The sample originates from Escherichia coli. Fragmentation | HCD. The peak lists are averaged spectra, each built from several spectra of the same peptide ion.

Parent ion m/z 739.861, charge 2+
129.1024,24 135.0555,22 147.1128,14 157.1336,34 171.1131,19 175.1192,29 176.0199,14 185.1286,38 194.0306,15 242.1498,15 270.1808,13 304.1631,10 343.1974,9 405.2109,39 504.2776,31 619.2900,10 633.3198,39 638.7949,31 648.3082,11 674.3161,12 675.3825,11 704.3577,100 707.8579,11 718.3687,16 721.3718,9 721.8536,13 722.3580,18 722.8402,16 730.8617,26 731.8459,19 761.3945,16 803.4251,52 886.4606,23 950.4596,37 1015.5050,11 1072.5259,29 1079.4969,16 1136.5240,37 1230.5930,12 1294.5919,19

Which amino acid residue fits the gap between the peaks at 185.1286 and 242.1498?
Difference 57.0212, in line with glycine (G) (residue mass 57.0215).

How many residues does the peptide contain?
Length: 14 residues.

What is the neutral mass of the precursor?
1477.707 Da = 2 × (m/z − 1.00728).

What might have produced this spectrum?
  LAGTGEM(ox)VAEVTER [99%]

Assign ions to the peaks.
157.1336 a2, 171.1131 VA internal, 175.1192 y1, 185.1286 b2, 242.1498 b3, 304.1631 y2, 343.1974 b4, 405.2109 y3, 504.2776 y4, 619.2900 y11²⁺, 633.3198 y5, 638.7949 y12-H2O²⁺, 674.3161 y13-H2O²⁺, 704.3577 y6, 707.8579 prec-CH4SO²⁺, 730.8617 prec-H2O²⁺, 803.4251 y7, 886.4606 y8-CH4SO, 950.4596 y8, 1015.5050 y9-CH4SO, 1072.5259 y10-CH4SO, 1079.4969 y9, 1136.5240 y10, 1230.5930 y12-CH4SO, 1294.5919 y12

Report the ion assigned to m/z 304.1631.
You are looking at y2 at m/z 304.1631, which corresponds to the last 2 residues (ER), charge 1+.

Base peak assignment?
What appears at m/z 704.3577 is y6, namely the last 6 residues (AEVTER), charge 1+.